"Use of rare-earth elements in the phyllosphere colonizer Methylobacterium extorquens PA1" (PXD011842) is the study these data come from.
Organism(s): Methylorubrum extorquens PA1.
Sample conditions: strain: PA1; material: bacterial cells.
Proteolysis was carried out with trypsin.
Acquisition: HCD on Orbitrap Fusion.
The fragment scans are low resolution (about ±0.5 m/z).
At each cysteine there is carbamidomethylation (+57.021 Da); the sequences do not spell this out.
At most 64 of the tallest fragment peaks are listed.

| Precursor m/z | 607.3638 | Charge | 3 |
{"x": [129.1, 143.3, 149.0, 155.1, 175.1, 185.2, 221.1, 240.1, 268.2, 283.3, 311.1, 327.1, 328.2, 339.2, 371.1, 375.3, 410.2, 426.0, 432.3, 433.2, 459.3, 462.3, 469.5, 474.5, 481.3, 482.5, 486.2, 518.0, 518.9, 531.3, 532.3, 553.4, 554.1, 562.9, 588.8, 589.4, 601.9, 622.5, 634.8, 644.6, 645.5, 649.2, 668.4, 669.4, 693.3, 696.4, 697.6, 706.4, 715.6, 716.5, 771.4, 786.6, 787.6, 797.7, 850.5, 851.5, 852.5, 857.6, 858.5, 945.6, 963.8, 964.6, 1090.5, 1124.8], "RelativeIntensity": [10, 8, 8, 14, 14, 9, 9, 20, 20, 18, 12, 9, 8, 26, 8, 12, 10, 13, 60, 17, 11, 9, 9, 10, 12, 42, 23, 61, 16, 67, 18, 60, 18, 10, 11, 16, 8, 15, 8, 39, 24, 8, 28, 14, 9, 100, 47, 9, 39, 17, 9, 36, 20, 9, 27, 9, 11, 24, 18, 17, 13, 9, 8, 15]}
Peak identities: [(175.1, "y1"), (375.3, "y3"), (432.3, "y4"), (531.3, "y5"), (644.6, "y6"), (715.6, "y7"), (786.6, "y8"), (857.6, "y9"), (1124.8, "y12"), (562.9, "y12^2"), (696.4, "b6"), (850.5, "b8"), (426.0, "b8^2"), (482.5, "b9^2"), (518.0, "b10^2"), (553.4, "b11^2"), (588.8, "b12^2"), (945.6, "b9-H2O"), (129.1, "a1"), (486.2, "b4 or y10^2"), (668.4, "y14^2 or a6"), (433.2, "y4 13C"), (532.3, "y5 13C"), (697.6, "b6 13C"), (716.5, "y7 13C"), (787.6, "y8 13C"), (851.5, "b8 13C")]
Possible peptides:
  RDLTPIPGIAAAIVGLSR 0.99
Mods: none
Theoretical neutral mass: 1819.0680 Da
Error: +0.9 ppm
Matched intensity: 65%
Bonds covered: 10 of 17
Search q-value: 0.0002
Stretches of unproven order: R1-I6, P7-G8, L16-S17